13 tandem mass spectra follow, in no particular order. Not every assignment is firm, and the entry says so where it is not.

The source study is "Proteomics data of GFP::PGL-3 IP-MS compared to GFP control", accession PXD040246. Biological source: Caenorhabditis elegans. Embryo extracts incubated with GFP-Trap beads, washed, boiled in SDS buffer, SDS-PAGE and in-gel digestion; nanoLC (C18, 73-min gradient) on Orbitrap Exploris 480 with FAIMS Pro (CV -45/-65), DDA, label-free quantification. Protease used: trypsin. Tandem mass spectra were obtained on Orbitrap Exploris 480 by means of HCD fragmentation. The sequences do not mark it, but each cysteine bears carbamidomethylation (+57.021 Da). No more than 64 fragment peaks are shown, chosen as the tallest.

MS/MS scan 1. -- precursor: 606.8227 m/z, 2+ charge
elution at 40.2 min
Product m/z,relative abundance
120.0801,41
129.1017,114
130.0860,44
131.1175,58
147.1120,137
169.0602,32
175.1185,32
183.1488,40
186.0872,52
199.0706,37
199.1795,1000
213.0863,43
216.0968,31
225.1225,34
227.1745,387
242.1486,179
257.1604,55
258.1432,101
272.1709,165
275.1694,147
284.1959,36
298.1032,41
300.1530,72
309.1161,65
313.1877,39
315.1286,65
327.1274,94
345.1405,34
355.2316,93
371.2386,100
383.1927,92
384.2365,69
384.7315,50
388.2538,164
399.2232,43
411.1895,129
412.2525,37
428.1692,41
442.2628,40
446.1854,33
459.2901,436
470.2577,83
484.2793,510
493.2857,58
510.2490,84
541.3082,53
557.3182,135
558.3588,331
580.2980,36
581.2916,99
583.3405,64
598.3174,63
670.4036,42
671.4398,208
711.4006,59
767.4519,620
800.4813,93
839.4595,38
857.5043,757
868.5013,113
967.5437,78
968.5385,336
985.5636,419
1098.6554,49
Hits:
1) ESQTPIWVPR - 99%
PTMs: none | Error: +0.8 ppm | Precursor neutral mass: 1211.631 Da | Stretches of unproven order: E1-Q3
Marked peaks:
y6	767.4519
y2	272.1709
y4	557.3182
y7	868.5013
y3	371.2386
b3-H2O	327.1274
y6^2	384.2365
y5	670.4036
b2-H2O	199.0706
b3	345.1405
b4	446.1854
y1	175.1185

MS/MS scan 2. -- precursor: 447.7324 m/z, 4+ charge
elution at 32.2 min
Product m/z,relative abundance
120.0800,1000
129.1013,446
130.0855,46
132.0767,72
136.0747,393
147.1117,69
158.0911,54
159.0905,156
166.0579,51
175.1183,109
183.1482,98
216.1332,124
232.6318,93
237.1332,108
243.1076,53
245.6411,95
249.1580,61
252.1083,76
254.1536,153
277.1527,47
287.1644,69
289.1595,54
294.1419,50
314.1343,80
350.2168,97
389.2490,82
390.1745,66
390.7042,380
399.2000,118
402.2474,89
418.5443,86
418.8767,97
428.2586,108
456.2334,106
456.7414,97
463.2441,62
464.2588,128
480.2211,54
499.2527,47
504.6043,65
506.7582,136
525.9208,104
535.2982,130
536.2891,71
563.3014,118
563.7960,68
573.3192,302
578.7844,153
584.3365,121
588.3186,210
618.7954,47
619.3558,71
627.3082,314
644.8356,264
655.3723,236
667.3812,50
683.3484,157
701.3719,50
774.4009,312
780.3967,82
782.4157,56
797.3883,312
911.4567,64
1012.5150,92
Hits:
1) IVHNAPGSTHWWLNR - 99%
PTMs: none | Error: -0.6 ppm | Precursor neutral mass: 1786.900 Da | Stretches of unproven order: I1-V2, G7-S8
Marked peaks:
y10^2	627.3082
y5	774.4009
y4	588.3186
imm(W)	159.0905
y9^2	578.7844
y7^2	506.7582
b5	535.2982
b4	464.2588
y1	175.1183
y6^2	456.2334
y13^3	525.9208
b3	350.2168
y10^3 13C	418.8767
b4^2	232.6318
y7	1012.5150
y3	402.2474
y10^3	418.5443
y6	911.4567
y1-NH3	158.0911
y2	289.1595
int. PGSTH	480.2211
y10-NH3^2	618.7954
b10-NH3^2	499.2527

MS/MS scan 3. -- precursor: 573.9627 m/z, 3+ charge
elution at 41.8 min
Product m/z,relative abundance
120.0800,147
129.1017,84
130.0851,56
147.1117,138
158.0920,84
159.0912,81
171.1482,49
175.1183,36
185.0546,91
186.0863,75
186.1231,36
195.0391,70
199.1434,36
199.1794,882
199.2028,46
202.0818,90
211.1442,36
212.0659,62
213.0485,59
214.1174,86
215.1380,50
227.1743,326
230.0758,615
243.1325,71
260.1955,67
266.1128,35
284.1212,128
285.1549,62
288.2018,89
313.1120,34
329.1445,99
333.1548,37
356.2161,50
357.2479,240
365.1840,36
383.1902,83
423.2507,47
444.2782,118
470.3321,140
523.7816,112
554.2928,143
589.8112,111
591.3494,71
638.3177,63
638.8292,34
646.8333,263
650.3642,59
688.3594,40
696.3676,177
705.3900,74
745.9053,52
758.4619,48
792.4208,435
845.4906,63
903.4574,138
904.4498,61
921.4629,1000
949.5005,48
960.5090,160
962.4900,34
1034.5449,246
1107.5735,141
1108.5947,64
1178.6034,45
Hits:
1) DNVVNAFDSCKPLLK - 98%
PTMs: only the fixed ones | Error: +0.1 ppm | Precursor neutral mass: 1718.866 Da | Stretches of unproven order: D1-N2, C10-K11, P12-L13
Marked peaks:
b2	230.0758
y11^2	646.8333
y12^2	696.3676
y8	960.5090
imm(F)	120.0800
y9^2	554.2928
y9	1107.5735
y4	470.3321
y1	147.1117
y10^2	589.8112
b3	329.1445
a2	202.0818
y1-H2O	129.1017
y2	260.1955
y11-NH3^2	638.3177
y7	845.4906
b2-H2O	212.0659
int. VNA	285.1549
b2-NH3	213.0485
y1-NH3	130.0851
y13^2	745.9053
y6	758.4619
y7^2	423.2507
y10	1178.6034
int. NAF	333.1548

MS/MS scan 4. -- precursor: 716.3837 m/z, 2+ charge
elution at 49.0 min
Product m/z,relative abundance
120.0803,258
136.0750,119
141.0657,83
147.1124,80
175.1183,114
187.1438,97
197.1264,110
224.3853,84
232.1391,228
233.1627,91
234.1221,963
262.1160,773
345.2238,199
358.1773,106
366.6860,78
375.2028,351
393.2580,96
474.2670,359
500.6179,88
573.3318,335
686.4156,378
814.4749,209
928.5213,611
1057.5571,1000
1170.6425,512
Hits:
1) NFIENQLVEIGR - 99%
PTMs: none | Error: +0.7 ppm | Precursor neutral mass: 1430.753 Da | Stretches of unproven order: N1-F2
Marked peaks:
y9	1057.5571
a2	234.1221
b2	262.1160
y8	928.5213
y10	1170.6425
y6	686.4156
y4	474.2670
b3	375.2028
y5	573.3318
imm(F)	120.0803
y2	232.1391
y7	814.4749
y3	345.2238
y1	175.1183
b3-NH3	358.1773

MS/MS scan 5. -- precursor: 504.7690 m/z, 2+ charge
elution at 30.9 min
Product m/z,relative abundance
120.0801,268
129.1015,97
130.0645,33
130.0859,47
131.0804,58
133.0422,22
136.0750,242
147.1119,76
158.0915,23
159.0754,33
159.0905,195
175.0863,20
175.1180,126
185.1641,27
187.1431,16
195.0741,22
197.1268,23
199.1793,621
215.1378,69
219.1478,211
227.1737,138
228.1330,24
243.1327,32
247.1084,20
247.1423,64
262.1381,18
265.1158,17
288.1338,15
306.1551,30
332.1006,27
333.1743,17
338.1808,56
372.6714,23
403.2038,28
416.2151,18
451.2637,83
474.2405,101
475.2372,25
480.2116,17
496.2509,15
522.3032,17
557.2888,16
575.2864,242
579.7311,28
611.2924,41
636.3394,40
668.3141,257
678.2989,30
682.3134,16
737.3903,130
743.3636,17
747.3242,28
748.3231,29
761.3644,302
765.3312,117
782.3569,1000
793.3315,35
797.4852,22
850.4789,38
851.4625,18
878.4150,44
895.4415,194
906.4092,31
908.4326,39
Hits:
1) LLNGCLYR - 99%
PTMs: only the fixed ones | Error: +1.2 ppm | Precursor neutral mass: 1007.523 Da | Stretches of unproven order: none
Marked peaks:
y6	782.3569
a2	199.1793
y5	668.3141
imm(Y)	136.0750
y7	895.4415
b2	227.1737
y1	175.1180
y6-NH3	765.3312
y3	451.2637
y2	338.1808
y7-NH3	878.4150
y4	611.2924
int. NGC	332.1006
int. LN	228.1330
y1-NH3	158.0915
imm(C(cam))	133.0422
precursor-NH3^2	496.2509

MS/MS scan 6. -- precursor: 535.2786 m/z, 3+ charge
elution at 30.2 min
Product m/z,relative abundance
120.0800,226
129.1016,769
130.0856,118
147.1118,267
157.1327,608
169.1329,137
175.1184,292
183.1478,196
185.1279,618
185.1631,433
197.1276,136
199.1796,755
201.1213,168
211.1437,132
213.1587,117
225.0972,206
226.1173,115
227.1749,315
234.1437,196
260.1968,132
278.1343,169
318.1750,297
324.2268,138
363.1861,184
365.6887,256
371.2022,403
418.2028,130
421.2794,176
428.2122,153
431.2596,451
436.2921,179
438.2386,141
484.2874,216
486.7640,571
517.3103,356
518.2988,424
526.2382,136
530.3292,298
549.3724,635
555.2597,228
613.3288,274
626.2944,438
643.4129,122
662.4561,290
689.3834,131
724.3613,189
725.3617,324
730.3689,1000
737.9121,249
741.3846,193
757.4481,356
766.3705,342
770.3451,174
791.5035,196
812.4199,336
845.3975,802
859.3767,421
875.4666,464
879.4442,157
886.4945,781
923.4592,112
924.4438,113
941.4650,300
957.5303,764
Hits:
1) HSLLEADIVAHQDR - 90%
PTMs: none | Error: +1.6 ppm | Precursor neutral mass: 1602.814 Da | Stretches of unproven order: H1-S2, L3-D7, Q12-D13
Marked peaks:
y5	626.2944
b7	766.3705
y6	725.3617
y1	175.1184
y4	555.2597
b2	225.0972
y6^2	363.1861
y4^2	278.1343
b8	879.4442
y3	418.2028

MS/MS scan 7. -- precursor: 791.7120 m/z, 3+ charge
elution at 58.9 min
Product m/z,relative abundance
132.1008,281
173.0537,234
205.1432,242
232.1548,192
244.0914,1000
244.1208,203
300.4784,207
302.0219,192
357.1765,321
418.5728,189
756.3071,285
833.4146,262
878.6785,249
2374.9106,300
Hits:
1) DGALPAEDDIDLSDIDLDKTEL - 60%
2) something unlisted - 40%
Precursor neutral mass: 2372.114 Da
Marked peaks:
b3	244.0914
b4	357.1765
y1	132.1008
y7	833.4146
b2	173.0537

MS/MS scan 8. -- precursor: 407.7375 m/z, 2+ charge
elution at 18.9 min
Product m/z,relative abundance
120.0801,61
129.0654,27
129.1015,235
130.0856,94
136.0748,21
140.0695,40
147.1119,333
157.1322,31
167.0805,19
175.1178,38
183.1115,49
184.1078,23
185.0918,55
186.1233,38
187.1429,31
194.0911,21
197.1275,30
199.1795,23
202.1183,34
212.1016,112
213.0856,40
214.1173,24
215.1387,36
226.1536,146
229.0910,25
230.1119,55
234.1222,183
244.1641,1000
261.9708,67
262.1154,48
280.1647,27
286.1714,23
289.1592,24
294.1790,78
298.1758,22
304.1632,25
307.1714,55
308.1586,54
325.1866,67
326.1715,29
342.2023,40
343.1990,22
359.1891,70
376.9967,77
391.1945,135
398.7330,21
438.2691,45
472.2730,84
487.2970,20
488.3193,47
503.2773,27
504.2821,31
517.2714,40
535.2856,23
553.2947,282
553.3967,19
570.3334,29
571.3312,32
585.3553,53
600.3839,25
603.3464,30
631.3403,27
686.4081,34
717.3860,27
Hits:
1) QTIIDPK - 99%
PTMs: none | Error: +1.0 ppm | Precursor neutral mass: 813.460 Da | Stretches of unproven order: none
Marked peaks:
y2	244.1641
y1	147.1119
b5-H2O	553.2947
y1-H2O	129.1015
y2-H2O	226.1536
b2-H2O	212.1016
y1-NH3	130.0856
y4	472.2730
y3	359.1891
b3-H2O	325.1866
b2	230.1119
y5	585.3553
b4-H2O	438.2691
int. IID	342.2023
b2-NH3	213.0856
int. TI	215.1387
y6	686.4081
a2	202.1183
int. TI-CO	187.1429
int. TI-H2O	197.1275
b3-NH3	326.1715
b3	343.1990
precursor-H2O^2	398.7330

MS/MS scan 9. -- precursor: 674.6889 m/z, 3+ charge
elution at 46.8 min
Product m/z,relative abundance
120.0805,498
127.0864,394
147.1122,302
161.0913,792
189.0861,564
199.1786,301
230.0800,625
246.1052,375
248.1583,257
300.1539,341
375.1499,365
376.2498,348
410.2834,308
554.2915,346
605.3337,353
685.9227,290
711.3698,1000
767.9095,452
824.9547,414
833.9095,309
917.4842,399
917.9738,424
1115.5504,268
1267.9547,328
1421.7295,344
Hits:
1) TSGELIGSGLNQFLNDKTK - 99%
PTMs: none | Error: +1.0 ppm | Precursor neutral mass: 2021.045 Da | Stretches of unproven order: T1-S2, G7-L10, N11-D16
Marked peaks:
y13^2	711.3698
a2	161.0913
b2	189.0861
imm(F)	120.0805
y14^2	767.9095
y17^2	917.4842
b3	246.1052
b4	375.1499
y3	376.2498
y9^2	554.2915
y13	1421.7295
int. GEL	300.1539
y1	147.1122
y2	248.1583

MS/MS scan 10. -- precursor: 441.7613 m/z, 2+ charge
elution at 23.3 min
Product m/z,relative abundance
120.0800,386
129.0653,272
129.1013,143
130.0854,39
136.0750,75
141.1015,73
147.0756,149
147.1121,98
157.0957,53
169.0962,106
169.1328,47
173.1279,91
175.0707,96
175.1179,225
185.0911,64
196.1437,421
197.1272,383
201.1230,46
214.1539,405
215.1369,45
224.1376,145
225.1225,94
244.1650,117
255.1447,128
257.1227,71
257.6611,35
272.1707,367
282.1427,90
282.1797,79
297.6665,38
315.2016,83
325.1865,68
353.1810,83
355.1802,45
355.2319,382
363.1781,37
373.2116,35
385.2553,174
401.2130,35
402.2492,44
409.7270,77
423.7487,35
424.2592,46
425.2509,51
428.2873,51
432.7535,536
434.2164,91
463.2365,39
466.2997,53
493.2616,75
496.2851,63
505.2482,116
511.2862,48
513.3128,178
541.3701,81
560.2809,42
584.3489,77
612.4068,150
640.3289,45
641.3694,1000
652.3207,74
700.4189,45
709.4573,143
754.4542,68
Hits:
1) QIGAQIPR - 99%
PTMs: none | Error: -0.3 ppm | Precursor neutral mass: 881.508 Da | Stretches of unproven order: none
Marked peaks:
y6	641.3694
precursor-H2O^2	432.7535
a2	214.1539
y2	272.1707
int. GA	129.0653
y1	175.1179
y4	513.3128
y3	385.2553
b2-H2O	224.1376
y2-NH3	255.1447
b2-NH3	225.1225
b3-NH3	282.1427
b4-NH3	353.1810
y5	584.3489
int. GAQ	257.1227
y7	754.4542
y4-NH3	496.2851

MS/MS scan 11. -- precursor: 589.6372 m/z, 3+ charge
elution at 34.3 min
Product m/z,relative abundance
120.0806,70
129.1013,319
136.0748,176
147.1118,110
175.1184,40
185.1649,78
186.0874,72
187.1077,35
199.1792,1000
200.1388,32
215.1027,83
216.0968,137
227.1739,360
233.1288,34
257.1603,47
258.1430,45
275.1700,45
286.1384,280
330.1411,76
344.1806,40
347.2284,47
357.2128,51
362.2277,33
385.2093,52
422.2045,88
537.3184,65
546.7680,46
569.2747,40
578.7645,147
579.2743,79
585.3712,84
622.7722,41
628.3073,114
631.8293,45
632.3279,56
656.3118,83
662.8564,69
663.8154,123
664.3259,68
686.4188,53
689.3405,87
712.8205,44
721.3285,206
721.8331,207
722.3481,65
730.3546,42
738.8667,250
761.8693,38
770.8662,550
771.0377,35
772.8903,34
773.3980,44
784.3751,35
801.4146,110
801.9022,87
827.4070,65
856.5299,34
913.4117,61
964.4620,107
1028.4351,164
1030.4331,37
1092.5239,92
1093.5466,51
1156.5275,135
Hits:
1) LIVDAVKDEQSFM(+15.99)QK - 99%
PTMs: oxidation on M13 | Error: -1.3 ppm | Precursor neutral mass: 1765.890 Da | Stretches of unproven order: none
Marked peaks:
a2	199.1792
y13^2	770.8662
b2	227.1739
y1-H2O	129.1013
int. VDA	286.1384
y13-CH4SO^2	738.8667
y12^2 13C	721.8331
y12^2	721.3285
y8	1028.4351
y9^2	578.7645
int. QS	216.0968
y9	1156.5275
y11^2	663.8154
y10^2	628.3073
y1	147.1118
y9-CH4SO	1092.5239
y3	422.2045
b14-H2O^2	801.9022
y5	656.3118
int. VD	215.1027
imm(F)	120.0806
y14^2	827.4070
y7	913.4117
int. VDAV	385.2093
y2-H2O	257.1603
y9-CH4SO^2	546.7680
y2-NH3	258.1430
y2	275.1700
y12-NH3^2	712.8205
y4	569.2747
y13-H2O^2	761.8693
y6	784.3751
int. VD-CO	187.1077

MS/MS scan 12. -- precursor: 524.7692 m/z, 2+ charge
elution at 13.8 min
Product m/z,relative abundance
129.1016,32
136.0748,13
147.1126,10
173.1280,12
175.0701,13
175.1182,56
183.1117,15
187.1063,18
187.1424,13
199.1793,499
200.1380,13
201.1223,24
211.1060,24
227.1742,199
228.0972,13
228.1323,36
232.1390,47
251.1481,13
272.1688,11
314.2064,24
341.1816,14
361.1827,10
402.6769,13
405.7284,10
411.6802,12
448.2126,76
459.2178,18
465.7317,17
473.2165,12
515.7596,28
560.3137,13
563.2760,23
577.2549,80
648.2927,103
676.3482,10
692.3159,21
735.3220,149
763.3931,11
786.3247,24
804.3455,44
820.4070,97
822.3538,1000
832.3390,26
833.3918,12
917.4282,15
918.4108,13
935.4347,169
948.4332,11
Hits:
1) ILSSAESEGR - 99%
PTMs: none | Error: +4.0 ppm | Precursor neutral mass: 1047.524 Da | Stretches of unproven order: none
Marked peaks:
y8	822.3538
a2	199.1793
b2	227.1742
y9	935.4347
y7	735.3220
y6	648.2927
y5	577.2549
y4	448.2126
y1	175.1182
y2	232.1390
y8-H2O	804.3455
precursor-H2O^2	515.7596
b3	314.2064
int. LS	201.1223
y9-H2O^2	459.2178
y9-H2O	917.4282
int. LS-H2O	183.1117
int. SS	175.0701
y9-NH3	918.4108
y8-H2O^2	402.6769
int. LS-CO	173.1280
y8^2	411.6802
y3	361.1827

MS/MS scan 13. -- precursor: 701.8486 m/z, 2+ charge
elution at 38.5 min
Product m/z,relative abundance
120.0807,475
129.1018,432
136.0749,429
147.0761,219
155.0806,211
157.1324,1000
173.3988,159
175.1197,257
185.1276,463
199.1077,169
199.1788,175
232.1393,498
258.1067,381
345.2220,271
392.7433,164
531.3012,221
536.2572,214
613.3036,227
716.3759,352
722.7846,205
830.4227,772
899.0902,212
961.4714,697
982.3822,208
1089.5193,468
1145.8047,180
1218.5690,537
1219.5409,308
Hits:
1) AIEQMNGQWLGR - 99%
PTMs: none | Error: +0.2 ppm | Precursor neutral mass: 1401.683 Da | Stretches of unproven order: A1-I2, G7-Q8
Marked peaks:
a2	157.1324
y7	830.4227
y8	961.4714
y10	1218.5690
y2	232.1393
y9	1089.5193
b2	185.1276
int. EQ	258.1067
y6	716.3759
y3	345.2220
y1	175.1197
y4	531.3012